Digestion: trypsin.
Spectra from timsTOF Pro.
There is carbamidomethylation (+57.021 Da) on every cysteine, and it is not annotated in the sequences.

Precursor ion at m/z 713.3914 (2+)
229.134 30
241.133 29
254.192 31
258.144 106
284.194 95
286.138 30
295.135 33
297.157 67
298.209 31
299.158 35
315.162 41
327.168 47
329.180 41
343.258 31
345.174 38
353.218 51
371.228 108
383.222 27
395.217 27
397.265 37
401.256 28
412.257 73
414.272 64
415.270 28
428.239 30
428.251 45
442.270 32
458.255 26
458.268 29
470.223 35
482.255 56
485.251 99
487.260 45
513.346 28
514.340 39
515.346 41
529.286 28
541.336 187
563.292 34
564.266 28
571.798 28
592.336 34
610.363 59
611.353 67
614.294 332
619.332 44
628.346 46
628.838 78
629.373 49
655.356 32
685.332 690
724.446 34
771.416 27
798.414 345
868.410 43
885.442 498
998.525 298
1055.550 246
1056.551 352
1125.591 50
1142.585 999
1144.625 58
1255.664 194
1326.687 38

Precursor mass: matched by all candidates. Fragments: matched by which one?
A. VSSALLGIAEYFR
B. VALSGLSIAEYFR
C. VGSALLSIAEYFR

It's B: VALSGLSIAEYFR. Matching the b and y ions to the spectrum gives 7 for A, 16 for B and 10 for C.

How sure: very high, 99%
Marked peaks: 258.14 [internal LSG] | 284.19 [b3] | 329.18 [internal ALSG] | 345.17 [internal SGLS] | 353.22 [b4-H2O] | 371.23 [b4] | 428.25 [b5] | 485.25 [y3] | 541.34 [b6] | 571.80 [y10²⁺] | 610.36 [b7-H2O] | 614.29 [y4] | 619.33 [y11-H2O²⁺] | 628.35 [y11²⁺] | 685.33 [y5] | 798.41 [y6] | 868.41 [y7-NH3] | 885.44 [y7] | 998.53 [y8] | 1055.55 [y9] | 1142.59 [y10] | 1255.66 [y11] | 1326.69 [y12]